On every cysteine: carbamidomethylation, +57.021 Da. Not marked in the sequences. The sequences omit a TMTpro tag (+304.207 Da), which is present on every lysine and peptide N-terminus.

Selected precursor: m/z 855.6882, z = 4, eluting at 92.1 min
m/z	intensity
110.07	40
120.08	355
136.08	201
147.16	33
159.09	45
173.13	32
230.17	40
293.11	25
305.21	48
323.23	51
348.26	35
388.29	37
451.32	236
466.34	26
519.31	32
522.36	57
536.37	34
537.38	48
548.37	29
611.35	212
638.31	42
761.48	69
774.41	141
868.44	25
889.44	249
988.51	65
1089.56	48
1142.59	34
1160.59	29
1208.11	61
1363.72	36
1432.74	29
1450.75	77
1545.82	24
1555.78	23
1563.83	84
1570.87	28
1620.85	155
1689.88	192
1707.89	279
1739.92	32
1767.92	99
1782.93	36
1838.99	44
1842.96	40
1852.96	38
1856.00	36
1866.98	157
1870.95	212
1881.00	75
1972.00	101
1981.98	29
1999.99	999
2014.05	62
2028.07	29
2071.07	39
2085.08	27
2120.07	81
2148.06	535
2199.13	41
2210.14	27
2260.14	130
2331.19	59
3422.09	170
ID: VDAYDRPELSLGSYEFLATVDYCK 0.99
Modified residues: only the fixed ones
Theoretical neutral mass: 3418.7252 Da
Explained intensity: 66%
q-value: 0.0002
Precursor neutral mass: 3418.724 Da
Order taken from the database: V1-D2, A3-D5, R6-L9, F16-L17
Fragment assignments: 120.08 imm(F), 136.08 imm(Y), 293.11 int YE, 305.21 cleaved tag, 451.32 y1, 519.31 b2, 611.35 y2, 774.41 y3, 868.44 b5, 889.44 y4, 988.51 y5, 1089.56 y6, 1142.59 y7-H2O, 1160.59 y7, 1208.11 b19-NH3 2+, 1363.72 b9, 1432.74 b10-H2O, 1450.75 b10, 1545.82 b11-H2O, 1563.83 b11, 1620.85 b12, 1689.88 b13-H2O, 1707.89 b13, 1842.96 a14, 1870.95 b14, 1972.00 a15, 1981.98 b15-H2O, 1999.99 b15, 2260.14 b17, 2331.19 b18

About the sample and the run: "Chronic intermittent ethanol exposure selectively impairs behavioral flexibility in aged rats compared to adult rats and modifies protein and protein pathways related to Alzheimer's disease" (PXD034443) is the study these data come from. Species sampled: Rattus norvegicus. Experimental condition: material: hippocampus; time: young adult (8 weeks old at start); tmt mix: ethanol gavage and water gavage rats; fraction: 24. The digesting enzyme was trypsin. Measured on Q Exactive HF.